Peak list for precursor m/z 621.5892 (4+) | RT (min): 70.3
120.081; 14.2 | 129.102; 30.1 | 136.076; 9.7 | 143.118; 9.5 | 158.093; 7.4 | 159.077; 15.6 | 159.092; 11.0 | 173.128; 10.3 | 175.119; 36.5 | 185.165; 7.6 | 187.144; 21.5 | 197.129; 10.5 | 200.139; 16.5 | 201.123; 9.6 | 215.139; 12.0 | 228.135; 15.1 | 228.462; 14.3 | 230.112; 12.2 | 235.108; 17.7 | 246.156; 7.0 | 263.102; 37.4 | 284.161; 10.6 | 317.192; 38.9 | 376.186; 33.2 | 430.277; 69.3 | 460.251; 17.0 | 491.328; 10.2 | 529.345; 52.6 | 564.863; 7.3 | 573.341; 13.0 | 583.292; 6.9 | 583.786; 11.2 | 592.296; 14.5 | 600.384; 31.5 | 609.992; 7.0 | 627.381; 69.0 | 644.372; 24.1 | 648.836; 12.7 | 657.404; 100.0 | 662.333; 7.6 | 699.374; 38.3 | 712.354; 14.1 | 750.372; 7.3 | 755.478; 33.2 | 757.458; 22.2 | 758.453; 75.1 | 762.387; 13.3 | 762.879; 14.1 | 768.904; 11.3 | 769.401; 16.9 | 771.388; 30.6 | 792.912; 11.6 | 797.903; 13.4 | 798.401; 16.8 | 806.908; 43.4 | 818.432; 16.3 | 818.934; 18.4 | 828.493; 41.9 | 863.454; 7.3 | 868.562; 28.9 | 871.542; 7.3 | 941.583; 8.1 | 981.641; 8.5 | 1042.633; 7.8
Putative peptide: LRGKEDPWNSITSGALTGAVLAAR
P(correct): 99%
Precursor mass error: -0.6 ppm
Matched intensity: 56%
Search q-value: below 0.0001
Species: Homo sapiens
Observed mass: 2482.328 Da
Residues whose order the peaks leave open: L1-D6, P7-S10, T12-G14
Interpreted peaks:
120.081; 14.2 [?] | 129.102; 30.1 [?] | 136.076; 9.7 [?] | 143.118; 9.5 [?] | 158.093; 7.4 [y1-17] | 159.077; 15.6 [internal TG] | 159.092; 11.0 [imm. W] | 173.128; 10.3 [internal SI-28] | 175.119; 36.5 [y1] | 185.165; 7.6 [?] | 187.144; 21.5 [internal IT-28] | 197.129; 10.5 [internal IT-18] | 200.139; 16.5 [?] | 201.123; 9.6 [internal SI] | 215.139; 12.0 [internal IT] | 228.135; 15.1 [internal GAV] | 228.462; 14.3 [?] | 230.112; 12.2 [internal TGA] | 235.108; 17.7 [?] | 246.156; 7.0 [y2] | 263.102; 37.4 [?] | 284.161; 10.6 [?] | 317.192; 38.9 [y3] | 376.186; 33.2 [?] | 430.277; 69.3 [y4] | 460.251; 17.0 [?] | 491.328; 10.2 [?] | 529.345; 52.6 [y5] | 564.863; 7.3 [?] | 573.341; 13.0 [?] | 583.292; 6.9 [b10-18^2] | 583.786; 11.2 [b10-17^2] | 592.296; 14.5 [b10^2] | 600.384; 31.5 [y6] | 609.992; 7.0 [?] | 627.381; 69.0 [?] | 644.372; 24.1 [?] | 648.836; 12.7 [b11^2] | 657.404; 100.0 [y7] | 662.333; 7.6 [?] | 699.374; 38.3 [b6] | 712.354; 14.1 [?] | 750.372; 7.3 [?] | 755.478; 33.2 [?] | 757.458; 22.2 [?] | 758.453; 75.1 [y8] | 762.387; 13.3 [b14-18^2] | 762.879; 14.1 [b14-17^2] | 768.904; 11.3 [?] | 769.401; 16.9 [?] | 771.388; 30.6 [b14^2] | 792.912; 11.6 [?] | 797.903; 13.4 [b15-18^2] | 798.401; 16.8 [b15-17^2] | 806.908; 43.4 [b15^2] | 818.432; 16.3 [?] | 818.934; 18.4 [?] | 828.493; 41.9 [?] | 863.454; 7.3 [b16^2] | 868.562; 28.9 [?] | 871.542; 7.3 [y9] | 941.583; 8.1 [?] | 981.641; 8.5 [?] | 1042.633; 7.8 [?]
Likely co-fragmented peptide: DFLLKPELLR/2 at m/z 622.37, with b2 263.102, b3 376.186, y5 627.381, y6 755.478, y7 868.562, y8 981.641

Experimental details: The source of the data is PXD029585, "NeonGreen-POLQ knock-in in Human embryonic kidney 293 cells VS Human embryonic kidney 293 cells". Origin (species): Homo sapiens. The sample: strain: HEK-293T; material: nuclear extract; extract: mNeonGreen-Trap immunoprecipitation. Digestion enzyme: trypsin. MS/MS on Orbitrap Exploris 480, fragmentation by HCD.